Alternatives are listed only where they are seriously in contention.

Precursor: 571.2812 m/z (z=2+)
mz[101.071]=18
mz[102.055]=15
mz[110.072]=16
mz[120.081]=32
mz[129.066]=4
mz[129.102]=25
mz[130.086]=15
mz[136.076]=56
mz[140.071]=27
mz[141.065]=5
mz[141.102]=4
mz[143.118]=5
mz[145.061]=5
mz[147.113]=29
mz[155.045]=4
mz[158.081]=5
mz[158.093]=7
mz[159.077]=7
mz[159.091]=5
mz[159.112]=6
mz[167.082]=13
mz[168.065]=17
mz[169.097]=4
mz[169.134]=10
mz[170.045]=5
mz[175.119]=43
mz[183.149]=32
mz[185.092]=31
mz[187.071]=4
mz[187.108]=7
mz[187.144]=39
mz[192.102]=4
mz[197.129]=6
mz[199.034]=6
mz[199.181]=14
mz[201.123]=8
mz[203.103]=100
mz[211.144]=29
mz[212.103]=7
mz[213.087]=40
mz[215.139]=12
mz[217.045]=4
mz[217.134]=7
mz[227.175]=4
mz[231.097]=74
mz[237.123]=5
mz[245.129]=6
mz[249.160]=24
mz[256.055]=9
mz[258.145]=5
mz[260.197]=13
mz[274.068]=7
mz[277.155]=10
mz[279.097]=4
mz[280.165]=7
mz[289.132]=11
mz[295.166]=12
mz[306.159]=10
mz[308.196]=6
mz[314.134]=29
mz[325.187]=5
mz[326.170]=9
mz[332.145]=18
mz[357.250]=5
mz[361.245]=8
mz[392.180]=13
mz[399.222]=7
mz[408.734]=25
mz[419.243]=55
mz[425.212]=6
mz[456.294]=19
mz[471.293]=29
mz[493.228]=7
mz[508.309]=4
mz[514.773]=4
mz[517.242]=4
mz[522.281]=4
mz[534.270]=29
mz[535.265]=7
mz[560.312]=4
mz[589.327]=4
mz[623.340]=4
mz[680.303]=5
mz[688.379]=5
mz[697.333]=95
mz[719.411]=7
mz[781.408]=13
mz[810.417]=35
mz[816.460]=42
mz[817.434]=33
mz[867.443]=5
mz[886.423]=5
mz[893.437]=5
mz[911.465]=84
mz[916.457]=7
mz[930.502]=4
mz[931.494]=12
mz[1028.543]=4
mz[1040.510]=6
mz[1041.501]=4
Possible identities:
  TETIYDIMR (0.99)
Modifications: none
Mass error: -0.6 ppm
Share of listed intensity explained: 52%
Bond coverage: 8 of 8
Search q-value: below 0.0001
From protein: Protein piwi (piwi, Q9VKM1)
Taxon: Drosophila melanogaster
Fragment assignments: y1 175.12, y2 306.16, y3 419.24, y4 534.27, y5 697.33, y6 810.42, y7 911.47, y8 1040.51, b2 231.10, b3 332.15, y1-NH3 158.09, y2-NH3 289.13, y4-NH3 517.24, y5-NH3 680.30, b2-H2O 213.09, b3-H2O 314.13, a2 203.10, internal-TI-CO 187.14, internal-TI-H2O 197.13, internal-TI 215.14, internal-IY-CO 249.16, internal-IY 277.16, internal-YD 279.10, internal-IYD 392.18, internal-TIYD 493.23, imm. E 102.06, imm. Y 136.08

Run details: Taxonomy: Drosophila melanogaster. Enzymatic digestion was performed using trypsin. Acquisition details: instrument Q Exactive, fragmentation HCD.